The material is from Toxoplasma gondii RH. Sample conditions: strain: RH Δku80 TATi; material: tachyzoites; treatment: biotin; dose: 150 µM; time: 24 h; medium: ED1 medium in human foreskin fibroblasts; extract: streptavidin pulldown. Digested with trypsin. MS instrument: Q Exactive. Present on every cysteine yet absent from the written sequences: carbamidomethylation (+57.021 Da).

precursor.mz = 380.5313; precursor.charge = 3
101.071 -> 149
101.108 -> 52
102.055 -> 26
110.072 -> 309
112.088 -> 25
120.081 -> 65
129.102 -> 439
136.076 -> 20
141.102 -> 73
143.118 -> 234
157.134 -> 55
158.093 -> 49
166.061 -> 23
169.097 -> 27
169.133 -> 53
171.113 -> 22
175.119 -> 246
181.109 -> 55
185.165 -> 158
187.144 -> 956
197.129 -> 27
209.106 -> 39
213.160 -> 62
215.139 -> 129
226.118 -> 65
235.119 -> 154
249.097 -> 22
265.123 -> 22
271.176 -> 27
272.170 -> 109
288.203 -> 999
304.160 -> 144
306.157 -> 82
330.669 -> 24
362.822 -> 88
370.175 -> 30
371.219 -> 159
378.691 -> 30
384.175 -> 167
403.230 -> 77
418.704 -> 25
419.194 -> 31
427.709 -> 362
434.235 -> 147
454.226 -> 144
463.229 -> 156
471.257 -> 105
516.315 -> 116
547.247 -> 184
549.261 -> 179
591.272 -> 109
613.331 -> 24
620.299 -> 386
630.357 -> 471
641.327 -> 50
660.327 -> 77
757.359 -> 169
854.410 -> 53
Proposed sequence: TLAPHAN[+0.9840]STAR [99%]
PTMs: deamidation on N7
Elemental formula: C47H78N16O17
Intensity explained: 46%
Bonds covered: 7 of 10
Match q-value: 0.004
Source protein: Putative transmembrane protein (BN1205_095330, B6K8J1)
Location: 3412-3422
Organism: Toxoplasma gondii
Neutral mass: 1138.572 Da
Order taken from the database: T1-L2, S8-A10
Peak annotations: [(175.12, "y1"), (434.24, "y4"), (549.26, "y5"), (620.30, "y6"), (757.36, "y7"), (854.41, "y8"), (427.71, "y8++"), (463.23, "y9++"), (215.14, "b2"), (158.09, "y1-NH3"), (209.11, "y4-NH3++"), (370.18, "y7-H2O++"), (418.70, "y8-H2O++"), (419.19, "y8-NH3++"), (454.23, "y9-H2O++"), (197.13, "b2-H2O"), (187.14, "a2"), (141.10, "internal AP-CO"), (169.10, "internal AP"), (235.12, "internal PH"), (306.16, "internal APH"), (110.07, "Imm-H"), (112.09, "Imm-R-NH3")]